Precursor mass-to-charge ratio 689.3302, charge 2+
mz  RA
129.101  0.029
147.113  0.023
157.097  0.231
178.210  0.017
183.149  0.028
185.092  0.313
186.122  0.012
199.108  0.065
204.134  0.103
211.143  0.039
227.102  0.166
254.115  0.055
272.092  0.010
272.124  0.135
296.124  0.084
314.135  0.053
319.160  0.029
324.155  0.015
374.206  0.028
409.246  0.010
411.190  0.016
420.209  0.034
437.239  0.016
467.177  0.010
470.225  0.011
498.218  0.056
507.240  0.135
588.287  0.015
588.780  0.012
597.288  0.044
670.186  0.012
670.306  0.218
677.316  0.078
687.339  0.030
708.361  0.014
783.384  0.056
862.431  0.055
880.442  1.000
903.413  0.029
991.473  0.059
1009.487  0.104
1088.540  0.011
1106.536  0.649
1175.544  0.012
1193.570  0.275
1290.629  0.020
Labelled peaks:
147.113: y1 +K
204.134: y2 +G
319.160: y3 +D
420.209: y4 +T
507.240: y5 +S
670.306: y6 +Y
783.384: y7 +I
880.442: y8 +P
1009.487: y9 +E
1106.536: y10 +P
1193.570: y11 +S
597.288: y11++
1290.629: y12 +P
185.092: b2 +SP
272.124: b3 +S
498.218: b5 +PE
708.361: b7 +PI
129.101: y1-H2O
186.122: y2-H2O
862.431: y8-H2O
991.473: y9-H2O
588.287: y11-H2O++
588.780: y11-NH3++
254.115: b3-H2O
157.097: a2
470.225: a5
183.149: int. PI-CO
199.108: int. PE-CO
211.143: int. PI
227.102: int. PE
296.124: int. SPE-H2O
314.135: int. SPE
324.155: int. PEP
374.206: int. PIY
411.190: int. PSPE
437.239: int. PEPI
467.177: int. YSTD
677.316: int. PIYSTD
687.339: int. PEPIYS
Likeliest peptide: SPSPEPIYSTDGK
Conf.: firm, 99%
Modifications: none
Formula: C60H92N14O23
Calculated mass: 1376.6460 Da
Intensity explained: 98%
Cleavages seen: 12 of 12
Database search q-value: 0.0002
Order taken from the database: none

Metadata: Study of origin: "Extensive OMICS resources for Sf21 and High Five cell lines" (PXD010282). Species listed for the study: Spodoptera frugiperda and Trichoplusia ni. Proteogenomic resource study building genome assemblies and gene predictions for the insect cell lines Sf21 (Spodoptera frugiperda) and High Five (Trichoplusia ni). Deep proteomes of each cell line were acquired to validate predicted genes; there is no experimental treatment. Conditions of this sample: strain: High Five; material: cells; extract: tryptic peptides, high pH reversed-phase prefractionated; method: MaxQuant Andromeda peak list, HCD FTMS. Protein digestion was performed with trypsin. Peaks come from MaxQuant's processed lists, in which most multiply charged fragments are given as 1+.